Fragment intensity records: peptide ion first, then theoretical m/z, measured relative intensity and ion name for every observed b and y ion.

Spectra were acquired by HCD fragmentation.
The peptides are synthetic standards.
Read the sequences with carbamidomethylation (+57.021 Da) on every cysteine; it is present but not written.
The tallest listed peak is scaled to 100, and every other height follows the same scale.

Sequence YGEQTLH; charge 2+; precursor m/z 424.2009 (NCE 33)
156.0768 100 y1
221.0921 22 b2
269.1608 28 y2
314.1585 2 y5^2+
350.1347 5 b3
370.2085 16 y3
498.2671 15 y4
627.3097 11 y5
684.3311 57 y6

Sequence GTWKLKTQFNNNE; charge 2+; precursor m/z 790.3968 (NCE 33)
148.0604 52 y1
159.0764 26 b2
262.1034 35 y2
345.1557 90 b3
376.1463 15 y3
473.2507 47 b4
490.1892 17 y4
545.8058 12 b9^2+
586.3348 100 b5
602.8273 15 b10^2+
637.2576 14 y5
659.8488 38 b11^2+
714.4297 23 b6
716.8702 22 b12^2+
815.4774 20 b7
943.5359 33 b8
994.4589 30 y8
1090.6044 36 b9
1107.5430 42 y9
1204.6473 28 b10

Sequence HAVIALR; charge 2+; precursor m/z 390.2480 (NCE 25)
175.1190 12 y1
209.1033 70 b2
288.2030 1 y2
308.1717 11 b3
359.2401 7 y3
421.2558 4 b4
472.3242 28 y4
492.2929 7 b5
571.3926 100 y5
605.3770 3 b6
642.4297 95 y6

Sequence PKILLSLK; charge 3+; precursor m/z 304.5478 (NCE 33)
147.1128 100 y1
226.1550 37 b2
260.1969 32 y2
339.2391 50 b3
347.2289 57 y3
383.2653 18 b7^2+
452.3231 14 b4
460.3130 11 y4
573.3970 2 y5

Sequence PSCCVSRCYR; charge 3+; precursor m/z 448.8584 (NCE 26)
185.0921 3 b2
500.7262 5 y7^2+
580.7415 28 y8^2+
624.2576 100 y9^2+

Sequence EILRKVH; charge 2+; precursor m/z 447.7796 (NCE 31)
156.0768 100 y1
243.1339 6 b2
255.1452 7 y2
326.7163 7 y5^2+
370.2449 5 b6^2+
383.2583 10 y6^2+
512.3191 7 b4
539.3412 4 y4
640.4141 26 b5
652.4253 24 y5
739.4825 31 b6

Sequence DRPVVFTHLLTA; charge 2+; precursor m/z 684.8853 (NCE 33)
191.1026 7 y2
272.1353 6 b2
304.1867 1 y3
408.2242 4 b7^2+
468.2565 12 b4
476.7536 100 b8^2+
533.2957 45 b9^2+
554.3297 1 y5
567.3250 4 b5
589.8376 11 b10^2+
627.3719 1 y11^2+
640.3615 2 b11^2+
714.3933 5 b6
815.4410 22 b7
952.4999 8 b8
1065.5840 2 b9

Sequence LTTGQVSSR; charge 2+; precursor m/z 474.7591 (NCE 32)
175.1190 9 y1
215.1390 14 b2
262.1510 4 y2
349.1830 22 y3
367.6932 1 y7^2+
418.2170 1 y8^2+
448.2514 29 y4
576.3100 14 y5
633.3315 51 y6
734.3792 100 y7
835.4268 30 y8

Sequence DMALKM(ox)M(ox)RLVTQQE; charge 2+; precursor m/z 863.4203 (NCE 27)
148.0604 15 y1
247.0747 45 b2
276.1190 55 y2
318.1118 100 b3
404.1776 15 y3
431.1959 25 b4
505.2253 40 y4
611.3113 10 b10^2+
648.3259 20 y10^2+
661.8351 10 b11^2+
704.8680 15 y11^2+
717.3777 10 y6
725.8644 45 b12^2+
740.3865 20 y12^2+
789.8937 100 b13^2+
805.9068 50 y13^2+
1020.5143 15 y8
1167.5497 25 y9
1221.6152 35 b10
1295.6447 15 y10

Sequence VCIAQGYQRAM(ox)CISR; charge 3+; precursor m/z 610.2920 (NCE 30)
175.1190 4 y1
260.1064 54 b2
373.1904 9 b3
444.2275 3 b4
455.2233 2 y7^2+
519.2526 3 y8^2+
600.7842 5 y9^2+
629.2950 32 y10^2+
693.3243 32 y11^2+
728.8428 100 y12^2+
785.3849 100 y13^2+
865.4002 31 y14^2+

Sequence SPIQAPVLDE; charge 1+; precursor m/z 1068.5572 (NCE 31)
148.0604 5 y1
185.0921 12 b2
263.0874 8 y2
298.1761 16 b3
376.1714 21 y3
426.2347 64 b4
497.2718 73 b5
572.2926 100 y5
594.3246 8 b6
643.3297 26 y6
693.3930 16 b7
806.4771 8 b8

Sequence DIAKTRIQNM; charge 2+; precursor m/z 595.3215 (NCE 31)
150.0583 22 y1
229.1183 59 b2
264.1013 21 y2
300.1554 11 b3
343.2032 5 b6^2+
392.1598 5 y3
445.7475 36 y7^2+
463.7745 15 b8^2+
481.2660 100 y8^2+
520.7960 26 b9^2+
529.2980 9 b5
537.8080 22 y9^2+
661.3450 16 y5
685.3992 9 b6
762.3927 87 y6
798.4832 9 b7
890.4877 49 y7
926.5418 19 b8
961.5248 90 y8

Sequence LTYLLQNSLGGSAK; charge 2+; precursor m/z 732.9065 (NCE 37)
147.1128 18 y1
215.1390 44 b2
218.1499 19 y2
305.1819 23 y3
362.2034 26 y4
378.2024 60 b3
419.2249 100 y5
491.2864 16 b4
532.3090 40 y6
619.3409 44 y7
733.3839 71 y8
861.4424 60 y9
974.5266 87 y10
1087.6106 27 y11
1250.6740 12 y12